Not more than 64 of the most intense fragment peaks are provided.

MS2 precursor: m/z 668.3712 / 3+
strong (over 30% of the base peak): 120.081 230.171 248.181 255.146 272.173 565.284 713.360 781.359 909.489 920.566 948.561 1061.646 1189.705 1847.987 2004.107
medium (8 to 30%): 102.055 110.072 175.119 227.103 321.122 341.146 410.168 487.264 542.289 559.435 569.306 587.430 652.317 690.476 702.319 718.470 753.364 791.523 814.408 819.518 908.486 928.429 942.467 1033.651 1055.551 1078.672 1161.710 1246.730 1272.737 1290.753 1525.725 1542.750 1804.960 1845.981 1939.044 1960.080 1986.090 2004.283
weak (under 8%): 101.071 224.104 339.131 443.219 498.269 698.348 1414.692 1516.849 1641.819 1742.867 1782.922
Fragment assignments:
b4: 948.561
b6: 1189.705
y6: 713.360
a4: 920.566
y2: 272.173
intact tag: 230.171
b5: 1061.646
y2-NH3: 255.146
y1: 175.119
b7: 1290.753
a5: 1033.651
y4: 487.264
b3: 819.518
a6: 1161.710
y8: 942.467
b1: 587.430
a3: 791.523
y7: 814.408
a1: 559.435
imm E: 102.055
a2: 690.476
b2: 718.470
internal PEN: 341.146
b7-H2O: 1272.737
y9: 1055.551
b9: 1516.849
imm Q: 101.071
Shortlist:
#1 [TMT6plex]-K[TMT6plex]MTEIQTPENTPR [confident, 99%]
Mods: a TMT 6/10/11-plex tag on the N-terminus and a TMT 6/10/11-plex tag on K1 | Precursor mass error: -0.3 ppm | Explained intensity: 48% | Bonds covered: 10 of 12 | Neutral mass: 2002.092 Da

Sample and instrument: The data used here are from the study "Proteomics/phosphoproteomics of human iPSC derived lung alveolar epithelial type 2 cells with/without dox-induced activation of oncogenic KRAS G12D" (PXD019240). The analysed material came from Homo sapiens. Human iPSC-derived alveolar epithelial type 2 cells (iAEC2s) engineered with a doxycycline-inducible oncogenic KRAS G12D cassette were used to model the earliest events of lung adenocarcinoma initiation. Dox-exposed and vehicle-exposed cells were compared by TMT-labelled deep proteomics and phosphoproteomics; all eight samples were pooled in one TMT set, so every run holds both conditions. Sample details: strain: iPSC line with NKX2-1 GFP and SFTPC tdTomato reporters; material: iPSC-derived alveolar epithelial type 2 cells; genotype: doxycycline-inducible KRAS G12D in AAVS1; extract: whole proteome; tmt mix: doxycycline vs vehicle. Proteins were digested with trypsin. Instrument for these spectra: Q Exactive HF-X. Where isotope peaks gave a fragment's charge, it was converted to its singly charged m/z.